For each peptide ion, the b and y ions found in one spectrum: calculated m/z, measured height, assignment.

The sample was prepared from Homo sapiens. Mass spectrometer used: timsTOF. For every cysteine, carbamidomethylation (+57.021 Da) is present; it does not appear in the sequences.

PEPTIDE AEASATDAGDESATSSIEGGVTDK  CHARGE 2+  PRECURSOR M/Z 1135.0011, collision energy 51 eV
BEGIN PEAKS
262.1397 (1.000) = y2
359.1561 (0.232) = b4
363.1874 (0.621) = y3
430.1932 (0.674) = b5
519.2773 (0.526) = y5
576.2988 (0.863) = y6
646.2679 (0.958) = b7
705.3414 (0.663) = y7
717.3050 (0.684) = b8
905.4575 (0.705) = y9
992.4895 (0.484) = y10
1018.3960 (0.505) = b11
1251.6063 (0.526) = y13
END PEAKS

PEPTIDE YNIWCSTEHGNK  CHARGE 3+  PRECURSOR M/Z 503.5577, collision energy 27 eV
BEGIN PEAKS
278.1135 (0.575) = b2
391.1976 (1.000) = b3
455.2361 (0.597) = y4
466.6982 (0.627) = y8^2+
559.7378 (0.836) = y9^2+
584.2787 (0.634) = y5
616.2798 (0.522) = y10^2+
673.3013 (0.179) = y11^2+
685.3264 (0.328) = y6
772.3584 (0.157) = y7
932.3890 (0.634) = y8
1118.4684 (0.485) = y9
END PEAKS

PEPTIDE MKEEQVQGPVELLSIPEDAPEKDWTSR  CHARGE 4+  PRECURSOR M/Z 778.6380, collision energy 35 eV
BEGIN PEAKS
509.7513 (0.200) = y8^2+
518.2279 (0.302) = b4
549.2780 (0.224) = y4
628.3030 (0.608) = b11^2+
646.2865 (0.298) = b5
684.8450 (0.323) = b12^2+
715.8309 (1.000) = y12^2+
741.3871 (0.490) = b13^2+
745.3549 (0.216) = b6
772.3730 (0.278) = y13^2+
784.9031 (0.229) = b14^2+
815.8890 (0.245) = y14^2+
872.4310 (0.339) = y15^2+
873.4135 (0.229) = b7
930.4349 (0.278) = b8
993.4944 (0.323) = y17^2+
1018.4952 (0.167) = y8
1126.5562 (0.220) = b10
1255.5988 (0.188) = b11
END PEAKS

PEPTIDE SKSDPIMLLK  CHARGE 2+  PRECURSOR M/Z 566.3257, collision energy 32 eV
BEGIN PEAKS
260.1969 (0.480) = y2
303.1663 (0.469) = b3
373.2809 (0.599) = y3
418.1932 (0.723) = b4
504.3214 (0.622) = y4
515.2460 (0.497) = b5
617.4055 (0.243) = y5
628.3301 (0.333) = b6
714.4583 (0.943) = y6
759.3705 (0.345) = b7
829.4852 (0.418) = y7
872.4546 (0.277) = b8
916.5172 (1.000) = y8
985.5387 (0.531) = b9
END PEAKS

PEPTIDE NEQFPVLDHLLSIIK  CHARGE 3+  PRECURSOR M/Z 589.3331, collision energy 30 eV
BEGIN PEAKS
372.1514 (0.843) = b3
519.2198 (0.488) = b4
573.3970 (0.455) = y5
624.3897 (1.000) = y11^2+
697.9240 (0.802) = y12^2+
761.9532 (0.405) = y13^2+
823.5400 (0.198) = y7
938.5670 (0.413) = y8
END PEAKS

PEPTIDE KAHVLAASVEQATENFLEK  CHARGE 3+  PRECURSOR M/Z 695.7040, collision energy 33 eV
BEGIN PEAKS
337.1983 (0.586) = b3
389.2395 (0.669) = y3
389.7321 (0.573) = b8^2+
436.2667 (0.618) = b4
439.2664 (0.630) = b9^2+
440.7242 (0.369) = y7^2+
503.7876 (0.866) = b10^2+
536.3079 (0.064) = y4
540.2720 (1.000) = y9^2+
549.3508 (0.166) = b5
567.8170 (0.694) = b11^2+
604.7933 (0.484) = y10^2+
620.3879 (0.369) = b6
650.3508 (0.204) = y5
691.4250 (0.401) = b7
718.3806 (0.153) = b14^2+
778.4570 (0.720) = b8
779.3934 (0.408) = y6
848.9363 (0.325) = b16^2+
877.5254 (0.561) = b9
880.4411 (0.764) = y7
951.4782 (0.395) = y8
969.9996 (0.510) = b18^2+
1006.5680 (0.274) = b10
1079.5367 (0.376) = y9
1134.6266 (0.401) = b11
1208.5793 (0.280) = y10
END PEAKS

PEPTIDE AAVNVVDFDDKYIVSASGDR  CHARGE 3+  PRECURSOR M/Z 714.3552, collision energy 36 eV
BEGIN PEAKS
356.1928 (0.490) = b4
434.1994 (0.405) = y4
505.2365 (0.460) = y5
554.3297 (0.255) = b6
592.2686 (0.570) = y6
663.3203 (0.495) = y12^2+
691.3369 (1.000) = y7
725.8643 (0.290) = b13^2+
736.8544 (0.750) = y13^2+
794.3679 (0.335) = y14^2+
804.4210 (0.370) = y8
843.9021 (0.655) = y15^2+
854.4330 (0.295) = b16^2+
893.4363 (0.185) = y16^2+
950.4578 (0.385) = y17^2+
967.4843 (0.425) = y9
999.9920 (0.230) = y18^2+
1095.5793 (0.210) = y10
1337.6372 (0.370) = b12
1587.7285 (0.110) = y14
END PEAKS

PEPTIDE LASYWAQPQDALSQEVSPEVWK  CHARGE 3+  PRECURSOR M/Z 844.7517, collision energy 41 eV
BEGIN PEAKS
333.1921 (0.645) = y2
432.2605 (0.500) = y3
551.2824 (0.605) = y9^2+
621.3031 (1.000) = b5
651.3405 (0.371) = y11^2+
658.3559 (0.992) = y5
692.3402 (0.395) = b6
745.3879 (0.444) = y6
820.3988 (0.266) = b7
844.4564 (0.427) = y7
856.9282 (0.734) = y15^2+
917.4516 (0.500) = b8
956.4760 (0.073) = y17^2+
973.4989 (0.589) = y8
1101.5575 (0.452) = y9
1188.5895 (0.161) = y10
1231.5742 (0.290) = b11
1344.6583 (0.387) = b12
1372.7107 (0.693) = y12
END PEAKS

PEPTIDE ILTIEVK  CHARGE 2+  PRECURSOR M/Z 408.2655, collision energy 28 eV
BEGIN PEAKS
227.1754 (0.472) = b2
246.1812 (0.416) = y2
328.2231 (0.309) = b3
375.2238 (0.680) = y3
488.3079 (0.230) = y4
589.3555 (0.545) = y5
702.4396 (1.000) = y6
END PEAKS

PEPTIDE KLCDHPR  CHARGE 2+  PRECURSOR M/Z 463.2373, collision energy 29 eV
BEGIN PEAKS
272.1717 (0.908) = y2
409.2306 (0.623) = y3
517.2439 (1.000) = b4
524.2576 (0.541) = y4
654.3028 (0.714) = b5
684.2882 (0.643) = y5
751.3556 (0.326) = b6
797.3723 (0.704) = y6
END PEAKS

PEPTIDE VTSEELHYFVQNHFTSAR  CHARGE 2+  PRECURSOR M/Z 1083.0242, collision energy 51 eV
BEGIN PEAKS
333.1881 (0.802) = y3
434.2358 (1.000) = y4
546.2406 (0.306) = b5
581.3042 (0.537) = y5
659.3246 (0.347) = b6
718.3631 (0.306) = y6
796.3835 (0.636) = b7
832.4060 (0.455) = y7
959.4469 (0.611) = b8
960.4646 (0.347) = y8
1059.5330 (0.215) = y9
1205.5837 (0.463) = b10
1206.6014 (0.306) = y10
END PEAKS

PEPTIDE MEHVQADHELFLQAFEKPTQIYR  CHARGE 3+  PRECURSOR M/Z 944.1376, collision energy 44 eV
BEGIN PEAKS
338.1823 (0.459) = y2
398.1493 (0.877) = b3
474.7032 (0.822) = b8^2+
497.2177 (0.527) = b4
539.2245 (0.548) = b9^2+
591.3193 (0.486) = y9^2+
595.7666 (0.692) = b10^2+
625.2762 (0.343) = b5
626.8379 (0.336) = y10^2+
669.3008 (0.431) = b11^2+
690.8671 (0.452) = y11^2+
696.3134 (0.192) = b6
725.8428 (0.562) = b12^2+
747.4092 (1.000) = y12^2+
777.4254 (0.431) = y6
789.8721 (0.801) = b13^2+
811.3403 (0.192) = b7
825.3907 (0.356) = b14^2+
905.5203 (0.370) = y7
942.0067 (0.336) = y15^2+
963.4462 (0.527) = b16^2+
1010.5362 (0.370) = y16^2+
1034.5629 (0.171) = y8
1068.0497 (0.062) = y17^2+
1077.4418 (0.575) = b9
1103.5682 (0.486) = y18^2+
1167.5975 (0.541) = y19^2+
1181.6313 (0.274) = y9
1190.5259 (0.343) = b10
1252.6685 (0.199) = y10
1337.5942 (0.062) = b11
1380.7271 (0.329) = y11
1450.6783 (0.452) = b12
END PEAKS

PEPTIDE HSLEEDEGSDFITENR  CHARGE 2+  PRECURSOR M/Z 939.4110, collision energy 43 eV
BEGIN PEAKS
225.0982 (1.000) = b2
289.1619 (0.648) = y2
338.1823 (0.599) = b3
467.2249 (0.451) = b4
519.2521 (0.408) = y4
596.2675 (0.570) = b5
711.2944 (0.739) = b6
779.4046 (0.401) = y6
840.3370 (0.338) = b7
894.4316 (0.176) = y7
981.4636 (0.747) = y8
1038.4851 (0.183) = y9
1099.4175 (0.387) = b10
1167.5277 (0.430) = y10
1246.4858 (0.246) = b11
1282.5546 (0.141) = y11
1411.5972 (0.232) = y12
1540.6398 (0.127) = y13
END PEAKS

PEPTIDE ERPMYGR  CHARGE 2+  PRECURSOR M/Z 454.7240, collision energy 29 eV
BEGIN PEAKS
232.1404 (0.505) = y2
286.1510 (0.296) = b2
383.2037 (0.438) = b3
395.2037 (0.167) = y3
514.2442 (0.082) = b4
526.2442 (0.430) = y4
623.2970 (1.000) = y5
677.3076 (0.142) = b5
734.3290 (0.345) = b6
END PEAKS